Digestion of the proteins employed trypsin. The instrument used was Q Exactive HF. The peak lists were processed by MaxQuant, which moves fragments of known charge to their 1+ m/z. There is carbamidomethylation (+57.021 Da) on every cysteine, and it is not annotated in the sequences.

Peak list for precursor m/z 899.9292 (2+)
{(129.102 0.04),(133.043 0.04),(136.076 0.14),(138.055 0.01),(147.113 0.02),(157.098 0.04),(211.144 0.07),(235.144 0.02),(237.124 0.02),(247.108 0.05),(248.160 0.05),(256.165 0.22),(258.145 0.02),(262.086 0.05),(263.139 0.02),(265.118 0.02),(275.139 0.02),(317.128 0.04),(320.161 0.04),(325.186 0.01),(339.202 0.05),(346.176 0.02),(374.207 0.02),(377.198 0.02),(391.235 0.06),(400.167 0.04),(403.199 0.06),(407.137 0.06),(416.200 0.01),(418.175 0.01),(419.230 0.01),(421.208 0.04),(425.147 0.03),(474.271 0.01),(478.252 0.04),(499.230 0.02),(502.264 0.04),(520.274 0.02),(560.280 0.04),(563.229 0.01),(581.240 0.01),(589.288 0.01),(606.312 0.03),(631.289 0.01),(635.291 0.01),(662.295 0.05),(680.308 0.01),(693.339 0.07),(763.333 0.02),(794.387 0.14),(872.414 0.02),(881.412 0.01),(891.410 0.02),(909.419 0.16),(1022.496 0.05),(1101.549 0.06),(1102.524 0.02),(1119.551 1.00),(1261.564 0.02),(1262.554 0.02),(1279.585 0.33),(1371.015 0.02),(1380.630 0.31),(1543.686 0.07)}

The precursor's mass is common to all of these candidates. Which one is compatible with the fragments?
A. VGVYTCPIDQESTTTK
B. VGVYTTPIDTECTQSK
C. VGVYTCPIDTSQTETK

Result: C, VGVYTCPIDTSQTETK. How many b and y ions does each candidate match? 16 for A, 8 for B and 19 for C.

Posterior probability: 0.99
Ion assignments: [(147.113, "y1"), (248.160, "y2"), (377.198, "y3"), (478.252, "y4"), (606.312, "y5"), (693.339, "y6"), (794.387, "y7"), (909.419, "y8"), (1022.496, "y9"), (1119.551, "y10"), (560.280, "y10^2"), (1279.585, "y11"), (1380.630, "y12"), (1543.686, "y13"), (157.098, "b2"), (256.165, "b3"), (419.230, "b4"), (520.274, "b5"), (680.308, "b6"), (589.288, "y5-NH3"), (1101.549, "y10-H2O"), (1102.524, "y10-NH3"), (1261.564, "y11-H2O"), (1262.554, "y11-NH3"), (631.289, "y11-H2O^2"), (763.333, "y13-H2O^2"), (502.264, "b5-H2O"), (662.295, "b6-H2O"), (129.102, "a2"), (391.235, "a4"), (891.410, "prec-NH3^2"), (211.144, "internal-PI"), (235.144, "internal-VY-CO"), (237.124, "internal-YT-CO"), (247.108, "internal-YT-H2O"), (262.086, "internal-TC"), (263.139, "internal-VY"), (265.118, "internal-YT"), (320.161, "internal-GVY"), (407.137, "internal-YTC-H2O"), (421.208, "internal-GVYT"), (425.147, "internal-YTC"), (133.043, "imm. C(cam)"), (136.076, "imm. Y")]